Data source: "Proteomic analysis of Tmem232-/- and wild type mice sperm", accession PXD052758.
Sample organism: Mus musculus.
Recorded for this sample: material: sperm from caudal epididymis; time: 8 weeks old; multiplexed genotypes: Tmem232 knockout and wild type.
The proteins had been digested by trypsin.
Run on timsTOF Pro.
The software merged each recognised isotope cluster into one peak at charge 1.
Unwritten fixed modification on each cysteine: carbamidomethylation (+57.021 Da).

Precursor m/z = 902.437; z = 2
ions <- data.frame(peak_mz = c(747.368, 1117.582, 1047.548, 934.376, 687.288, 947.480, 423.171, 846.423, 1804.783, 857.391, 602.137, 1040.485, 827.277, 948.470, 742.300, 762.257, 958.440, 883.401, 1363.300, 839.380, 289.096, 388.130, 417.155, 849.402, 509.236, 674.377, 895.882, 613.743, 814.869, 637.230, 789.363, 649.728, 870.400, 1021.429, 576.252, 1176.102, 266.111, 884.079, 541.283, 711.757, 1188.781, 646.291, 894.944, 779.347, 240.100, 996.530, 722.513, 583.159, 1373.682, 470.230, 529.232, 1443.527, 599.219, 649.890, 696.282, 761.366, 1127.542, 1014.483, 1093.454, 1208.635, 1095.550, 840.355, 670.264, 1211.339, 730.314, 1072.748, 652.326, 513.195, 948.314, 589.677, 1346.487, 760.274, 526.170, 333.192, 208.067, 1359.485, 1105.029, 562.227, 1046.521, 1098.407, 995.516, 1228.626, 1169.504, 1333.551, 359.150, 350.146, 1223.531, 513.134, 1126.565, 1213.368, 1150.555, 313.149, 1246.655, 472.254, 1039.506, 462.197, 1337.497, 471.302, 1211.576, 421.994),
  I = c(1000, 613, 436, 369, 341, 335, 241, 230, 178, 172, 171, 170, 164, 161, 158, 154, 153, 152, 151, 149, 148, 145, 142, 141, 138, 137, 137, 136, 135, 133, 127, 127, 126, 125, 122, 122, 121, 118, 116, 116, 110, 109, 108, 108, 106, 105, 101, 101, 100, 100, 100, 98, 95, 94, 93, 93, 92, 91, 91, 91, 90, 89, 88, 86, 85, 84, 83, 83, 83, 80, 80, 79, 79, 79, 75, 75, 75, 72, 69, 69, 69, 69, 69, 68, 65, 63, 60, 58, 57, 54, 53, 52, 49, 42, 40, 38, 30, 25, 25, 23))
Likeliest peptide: AACQQQAVTVSLQEDR
Match confidence: highly likely, 90%
PTMs: only the fixed ones
Monoisotopic mass: 1802.8581 Da
Backbone bonds with an ion: 5 of 15
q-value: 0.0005
Observed mass: 1802.859 Da
Peak identities: {"y6": 747.368, "y7 +V": 846.423, "y8 +T": 947.480, "y10 +AV": 1117.582, "y12 +QQ": 1373.682, "b6": 687.288, "b8 +AV": 857.391, "b9 +T": 958.440, "y4-18": 529.232, "y11-17": 1228.626, "b6-17": 670.264, "b8-18": 839.380, "b8-17": 840.355, "b10-18": 1039.506, "b10-17": 1040.485, "int CQQ": 417.155}